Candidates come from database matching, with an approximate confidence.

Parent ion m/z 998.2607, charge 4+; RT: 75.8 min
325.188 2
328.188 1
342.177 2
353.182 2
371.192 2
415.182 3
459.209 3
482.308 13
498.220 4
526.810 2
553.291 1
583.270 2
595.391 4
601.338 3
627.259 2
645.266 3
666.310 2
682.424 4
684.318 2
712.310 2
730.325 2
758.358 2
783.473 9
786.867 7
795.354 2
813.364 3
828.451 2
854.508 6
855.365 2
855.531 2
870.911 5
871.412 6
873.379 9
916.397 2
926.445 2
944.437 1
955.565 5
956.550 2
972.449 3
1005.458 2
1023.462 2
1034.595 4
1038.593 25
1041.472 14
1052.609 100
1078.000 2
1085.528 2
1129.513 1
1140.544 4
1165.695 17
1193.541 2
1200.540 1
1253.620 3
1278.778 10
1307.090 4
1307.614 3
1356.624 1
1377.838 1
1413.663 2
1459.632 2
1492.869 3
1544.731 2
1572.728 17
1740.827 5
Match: SQLDHMGFHFTTGIPAPSTETELDVLLPTATSLPIPR (confidence 99%)
Mods: none | Chemical formula: C179H281N45O56S | Calculated mass: 3989.0245 Da | Mass error: -2.7 ppm | Explained intensity: 70% | Cleavages seen: 17 of 36 | Precursor neutral mass: 3989.014 Da | Residues whose order the peaks leave open: S1-M6, G7-F8, H9-G13, P15-A16, P17-E20, T21-L23, P34-R37
Annotation:
325.188 2 n/a
328.188 1 internal LDV
342.177 2 n/a
353.182 2 internal PAPS
371.192 2 internal PTAT
415.182 3 internal PSTE
459.209 3 internal TELD
482.308 13 y4
498.220 4 n/a
526.810 2 y10²⁺
553.291 1 n/a
583.270 2 internal PAPSTE
595.391 4 y5
601.338 3 n/a
627.259 2 n/a
645.266 3 n/a
666.310 2 n/a
682.424 4 y6
684.318 2 a6
712.310 2 b6
730.325 2 b13²⁺
758.358 2 n/a
783.473 9 y7
786.867 7 b14²⁺
795.354 2 n/a
813.364 3 n/a
828.451 2 n/a
854.508 6 y8
855.365 2 n/a
855.531 2 n/a
870.911 5 b16²⁺
871.412 6 b16²⁺ M+1
873.379 9 n/a
916.397 2 b8
926.445 2 n/a
944.437 1 n/a
955.565 5 y9
956.550 2 n/a
972.449 3 n/a
1005.458 2 n/a
1023.462 2 n/a
1034.595 4 y10-H2O
1038.593 25 n/a
1041.472 14 n/a
1052.609 100 y10
1078.000 2 b20²⁺
1085.528 2 n/a
1129.513 1 n/a
1140.544 4 n/a
1165.695 17 y11
1193.541 2 n/a
1200.540 1 n/a
1253.620 3 n/a
1278.778 10 y12
1307.090 4 b24²⁺
1307.614 3 n/a
1356.624 1 b25²⁺
1377.838 1 y13
1413.663 2 n/a
1459.632 2 b13
1492.869 3 y14
1544.731 2 a14
1572.728 17 b14
1740.827 5 b16

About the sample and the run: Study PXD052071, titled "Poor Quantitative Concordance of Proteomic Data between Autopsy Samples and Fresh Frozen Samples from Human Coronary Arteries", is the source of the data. The sample material stems from Homo sapiens. Experimental condition: material: left anterior descending coronary artery, proximal segment. The peptides result from digestion with trypsin. Spectra were recorded on Q Exactive HF using HCD fragmentation.